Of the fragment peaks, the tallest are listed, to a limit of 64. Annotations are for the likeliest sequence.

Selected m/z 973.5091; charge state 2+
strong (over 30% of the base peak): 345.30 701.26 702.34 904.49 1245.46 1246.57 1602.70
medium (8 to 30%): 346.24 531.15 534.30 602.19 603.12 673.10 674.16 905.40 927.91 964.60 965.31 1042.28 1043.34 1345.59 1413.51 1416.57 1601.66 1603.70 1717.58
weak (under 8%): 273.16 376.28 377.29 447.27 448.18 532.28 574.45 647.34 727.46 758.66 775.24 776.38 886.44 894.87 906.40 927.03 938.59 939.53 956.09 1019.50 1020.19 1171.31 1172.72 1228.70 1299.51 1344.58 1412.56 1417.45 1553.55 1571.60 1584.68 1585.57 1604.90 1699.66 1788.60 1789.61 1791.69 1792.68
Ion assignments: y1+ +K(tmt) = 376.28; y2+ +A = 447.27; y3+ +S = 534.30; y4+ +I = 647.34; y5+ +Q = 775.24; y6+ +E = 904.49; y7+ +D = 1019.50; y9+ +PE = 1245.46; y10+ +V = 1344.58; y13+ +GEA = 1601.66; b1+ +(tmt)-N(deam) = 345.30; b3+ +GE = 531.15; b4+ +A = 602.19; b5+ +V = 701.26; b8+ +PED = 1042.28; b9+ +E = 1171.31; b10+ +Q = 1299.51; b11+ +I = 1412.56; y6-H2O+ = 886.44; y13-NH3+ = 1584.68; b13-NH3+ = 1553.55; y10++ or a5+ = 673.10; prec-H2O++ = 964.60; prec-NH3++ = 965.31; b3+ isotope = 532.28; y6+ isotope = 905.40; y13-NH3+ isotope = 1585.57
Sequence: (tmt)-N(deam)GEAVPEDEQISAK(tmt)
Conf.: 0.99
Monoisotopic mass: 1945.0046 Da
Matched intensity: 47%
Bond coverage: 11 of 13
Observed mass: 1945.004 Da

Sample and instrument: Sample from Mus musculus. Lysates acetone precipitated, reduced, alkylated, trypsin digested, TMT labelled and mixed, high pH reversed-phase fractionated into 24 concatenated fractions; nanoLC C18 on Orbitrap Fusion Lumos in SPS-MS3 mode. Protease: trypsin. Fragmentation was carried out by CID. Fragments were measured at unit resolution, so match them within 0.5 m/z.